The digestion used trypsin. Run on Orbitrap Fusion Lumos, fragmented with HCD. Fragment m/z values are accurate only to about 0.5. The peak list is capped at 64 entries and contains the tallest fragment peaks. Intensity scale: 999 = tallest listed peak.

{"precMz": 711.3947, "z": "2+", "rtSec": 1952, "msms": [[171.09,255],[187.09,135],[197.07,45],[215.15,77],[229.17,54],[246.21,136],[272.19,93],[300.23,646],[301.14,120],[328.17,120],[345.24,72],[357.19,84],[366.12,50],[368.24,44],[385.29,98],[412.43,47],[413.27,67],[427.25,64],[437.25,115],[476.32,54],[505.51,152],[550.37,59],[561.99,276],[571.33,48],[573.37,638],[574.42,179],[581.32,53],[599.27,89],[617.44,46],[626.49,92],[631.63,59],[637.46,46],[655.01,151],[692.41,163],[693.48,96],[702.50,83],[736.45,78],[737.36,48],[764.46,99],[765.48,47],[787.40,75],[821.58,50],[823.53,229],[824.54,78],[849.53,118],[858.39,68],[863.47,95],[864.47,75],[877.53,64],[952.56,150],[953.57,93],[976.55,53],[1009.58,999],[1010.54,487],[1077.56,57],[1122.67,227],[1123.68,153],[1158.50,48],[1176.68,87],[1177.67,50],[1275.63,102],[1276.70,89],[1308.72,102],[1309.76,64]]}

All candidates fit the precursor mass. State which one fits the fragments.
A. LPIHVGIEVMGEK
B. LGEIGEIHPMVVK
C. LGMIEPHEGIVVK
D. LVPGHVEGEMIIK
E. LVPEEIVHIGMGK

Answer: B (LGEIGEIHPMVVK). Matched b and y ions per candidate: 7 for A, 22 for B, 9 for C, 5 for D and 4 for E.

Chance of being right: 99%
Fragment matches:
171.09: b2
229.17: y2-NH3
246.21: y2
272.19: a3
300.23: b3
328.17: y3-NH3
345.24: y3
385.29: a4
412.43: y7^2
413.27: b4
476.32: y4
505.51: y9^2
561.99: y10^2
571.33: a6
573.37: y5
574.42: y5 isotope
581.32: b6-H2O
599.27: b6
617.44: y11-H2O^2
626.49: y11^2
655.01: y12^2
692.41: y6-H2O
693.48: y6-H2O isotope
702.50: p-H2O^2
823.53: y7
824.54: y7 isotope
849.53: b8
952.56: y8
953.57: y8 isotope
1009.58: y9
1010.54: y9 isotope
1077.56: b10
1122.67: y10
1123.68: y10 isotope
1158.50: b11-H2O
1176.68: b11
1177.67: b11 isotope
1275.63: b12
1276.70: b12 isotope
1308.72: y12
1309.76: y12 isotope